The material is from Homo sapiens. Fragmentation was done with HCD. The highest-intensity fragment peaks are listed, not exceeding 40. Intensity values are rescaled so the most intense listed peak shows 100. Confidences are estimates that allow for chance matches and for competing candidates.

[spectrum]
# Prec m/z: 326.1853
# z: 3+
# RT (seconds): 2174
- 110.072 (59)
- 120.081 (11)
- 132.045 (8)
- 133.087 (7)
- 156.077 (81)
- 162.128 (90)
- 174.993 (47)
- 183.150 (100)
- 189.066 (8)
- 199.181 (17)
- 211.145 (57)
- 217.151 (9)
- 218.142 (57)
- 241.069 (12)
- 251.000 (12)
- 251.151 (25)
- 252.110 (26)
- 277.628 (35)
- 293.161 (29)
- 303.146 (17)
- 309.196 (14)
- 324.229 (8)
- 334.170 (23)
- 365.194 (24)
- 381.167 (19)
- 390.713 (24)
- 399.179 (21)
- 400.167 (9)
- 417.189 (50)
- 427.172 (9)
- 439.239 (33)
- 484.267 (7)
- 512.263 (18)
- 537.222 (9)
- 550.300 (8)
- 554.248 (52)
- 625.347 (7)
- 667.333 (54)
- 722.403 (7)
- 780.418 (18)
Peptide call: VPLLHNFH - confident
Modifications: none; Elemental formula: C47H69N13O10; Intensity explained: 70%; Protein's organism: Homo sapiens; Order not shown by the fragments: none
Ions assigned:
156.077  y1
303.146  y2
417.189  y3
554.248  y4
277.628  y4++
667.333  y5
334.170  y5++
780.418  y6
390.713  y6++
439.239  y7++
293.161  y7+++
399.179  y3-H2O
537.222  y4-NH3
183.150  PL-CO internal
211.145  PL internal
251.151  LH internal
252.110  HN internal
324.229  PLL internal
365.194  LHN internal
512.263  LHNF internal
722.403  PLLHNF internal
110.072  imm H
120.081  imm F